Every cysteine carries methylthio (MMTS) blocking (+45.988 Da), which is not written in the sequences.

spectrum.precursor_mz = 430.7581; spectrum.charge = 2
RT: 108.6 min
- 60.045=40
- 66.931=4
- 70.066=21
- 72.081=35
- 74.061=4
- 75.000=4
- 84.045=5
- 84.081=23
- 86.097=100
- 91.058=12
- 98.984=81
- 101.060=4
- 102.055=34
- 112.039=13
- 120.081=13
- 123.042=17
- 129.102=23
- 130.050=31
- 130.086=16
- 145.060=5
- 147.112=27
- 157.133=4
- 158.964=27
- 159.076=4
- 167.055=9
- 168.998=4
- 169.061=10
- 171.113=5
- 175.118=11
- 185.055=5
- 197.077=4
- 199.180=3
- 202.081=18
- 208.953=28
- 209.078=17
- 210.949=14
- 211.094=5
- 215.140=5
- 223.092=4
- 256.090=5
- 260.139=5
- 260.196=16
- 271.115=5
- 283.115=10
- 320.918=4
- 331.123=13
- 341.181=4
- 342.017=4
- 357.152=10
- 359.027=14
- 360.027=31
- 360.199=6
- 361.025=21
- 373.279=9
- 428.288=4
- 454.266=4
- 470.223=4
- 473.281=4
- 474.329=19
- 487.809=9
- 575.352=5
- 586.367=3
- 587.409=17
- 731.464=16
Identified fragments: 60.045 = immonium S; 74.061 = immonium T; 84.081 = immonium K-NH3; 86.097 = immonium L/I; 102.055 = a1; 129.102 = y1-H2O; 130.050 = b1; 130.086 = y1-NH3; 147.112 = y1; 159.076 = a2; 169.061 = b2-H2O; 256.090 = b3-H2O; 260.196 = y2; 373.279 = y3; 470.223 = b5-H2O; 474.329 = y4; 587.409 = y5; 731.464 = y7
Putative peptide: (ac)-SGSLTLLK
Conf.: 0.99
Other candidates: none found
PTMs: acetylation on the N-terminus; Formula: C38H69N9O13; Mass error: +0.2 ppm; Share of listed intensity explained: 43%; Backbone bonds with an ion: 6 of 7; Protein match: Geranylgeranyl transferase type-2 subunit beta (BET2, P20133); Position in protein: 2-9; Species: Saccharomyces cerevisiae; Precursor neutral mass: 859.502 Da; Residues whose order the peaks leave open: G2-S3

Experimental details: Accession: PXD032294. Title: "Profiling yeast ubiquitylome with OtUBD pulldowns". The sample was prepared from Saccharomyces cerevisiae. Digestion protease: trypsin. The instrument in this experiment was Q Exactive.